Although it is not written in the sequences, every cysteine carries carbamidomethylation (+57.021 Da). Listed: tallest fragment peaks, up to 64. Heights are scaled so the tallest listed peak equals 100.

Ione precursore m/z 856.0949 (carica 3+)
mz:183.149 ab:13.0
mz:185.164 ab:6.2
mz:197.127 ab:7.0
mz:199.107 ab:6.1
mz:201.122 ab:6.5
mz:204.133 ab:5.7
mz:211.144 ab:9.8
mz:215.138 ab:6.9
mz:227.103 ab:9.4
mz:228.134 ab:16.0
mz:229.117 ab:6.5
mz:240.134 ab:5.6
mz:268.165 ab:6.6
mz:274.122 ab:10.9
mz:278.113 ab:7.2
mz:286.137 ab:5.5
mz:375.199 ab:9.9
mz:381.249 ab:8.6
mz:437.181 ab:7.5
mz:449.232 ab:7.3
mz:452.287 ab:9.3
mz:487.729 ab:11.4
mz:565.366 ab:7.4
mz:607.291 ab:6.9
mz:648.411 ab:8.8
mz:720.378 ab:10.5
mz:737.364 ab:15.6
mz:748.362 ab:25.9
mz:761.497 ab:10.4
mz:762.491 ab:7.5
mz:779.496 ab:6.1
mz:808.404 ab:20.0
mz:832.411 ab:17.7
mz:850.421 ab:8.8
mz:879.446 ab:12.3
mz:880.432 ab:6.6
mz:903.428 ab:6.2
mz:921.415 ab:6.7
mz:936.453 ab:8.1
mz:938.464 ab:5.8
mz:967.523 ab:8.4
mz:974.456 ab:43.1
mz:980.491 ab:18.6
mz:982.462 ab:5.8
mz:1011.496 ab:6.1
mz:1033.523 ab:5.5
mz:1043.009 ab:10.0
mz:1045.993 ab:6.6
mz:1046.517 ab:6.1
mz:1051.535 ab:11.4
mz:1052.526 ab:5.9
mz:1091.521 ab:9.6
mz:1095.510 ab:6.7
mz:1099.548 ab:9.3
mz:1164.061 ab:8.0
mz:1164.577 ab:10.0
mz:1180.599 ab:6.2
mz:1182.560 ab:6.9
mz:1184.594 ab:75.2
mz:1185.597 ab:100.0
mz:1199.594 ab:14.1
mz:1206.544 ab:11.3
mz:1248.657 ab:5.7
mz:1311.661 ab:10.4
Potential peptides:
1) APAELNVLMSAIKDGIEEVDNSTK plus a sodium ion in place of a proton (+21.982 Da), site not determined (confidence 0.40)
2) anything else (confidence 0.60)
Precursor neutral mass: 2565.263 Da
Peak identities: [(832.411, "y23+++"), (1199.594, "y22++"), (879.446, "b17-NH3++"), (274.122, "y5-NH3++"), (1043.009, "y19++"), (1091.521, "y10"), (1099.548, "y20++"), (850.421, "parent-NH3+++"), (936.453, "y17++"), (1164.061, "y21++"), (449.232, "y4"), (921.415, "y8"), (240.134, "b3")]

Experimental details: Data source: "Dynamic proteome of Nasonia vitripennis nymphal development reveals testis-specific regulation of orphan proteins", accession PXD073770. The sample was sourced from Nasonia vitripennis. Digest: trypsin. Note that the instrument was Q Exactive HF.